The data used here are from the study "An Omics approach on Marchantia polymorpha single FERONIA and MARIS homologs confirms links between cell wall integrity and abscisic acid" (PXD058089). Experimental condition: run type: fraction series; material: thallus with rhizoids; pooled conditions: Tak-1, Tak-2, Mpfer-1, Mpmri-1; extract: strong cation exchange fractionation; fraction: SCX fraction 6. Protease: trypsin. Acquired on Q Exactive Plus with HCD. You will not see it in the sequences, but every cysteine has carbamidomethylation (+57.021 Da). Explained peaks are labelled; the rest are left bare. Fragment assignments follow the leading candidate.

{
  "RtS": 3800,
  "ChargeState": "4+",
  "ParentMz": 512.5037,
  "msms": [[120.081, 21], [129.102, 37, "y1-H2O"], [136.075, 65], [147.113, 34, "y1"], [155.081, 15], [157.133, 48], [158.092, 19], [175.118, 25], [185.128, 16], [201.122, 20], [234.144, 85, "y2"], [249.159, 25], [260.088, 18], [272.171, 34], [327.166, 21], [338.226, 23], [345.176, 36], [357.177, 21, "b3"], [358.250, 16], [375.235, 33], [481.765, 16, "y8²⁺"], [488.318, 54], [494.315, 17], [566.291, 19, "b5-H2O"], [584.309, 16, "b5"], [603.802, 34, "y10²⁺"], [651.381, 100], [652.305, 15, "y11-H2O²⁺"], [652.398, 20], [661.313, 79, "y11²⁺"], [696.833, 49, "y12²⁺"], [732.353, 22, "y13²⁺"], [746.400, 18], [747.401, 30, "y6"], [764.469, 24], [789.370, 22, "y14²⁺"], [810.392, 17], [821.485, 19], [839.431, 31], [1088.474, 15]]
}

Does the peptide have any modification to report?
No, nothing to report.

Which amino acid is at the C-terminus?
The residue is lysine (K).

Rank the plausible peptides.
QDLINAADEDSKRLEDSK 0.99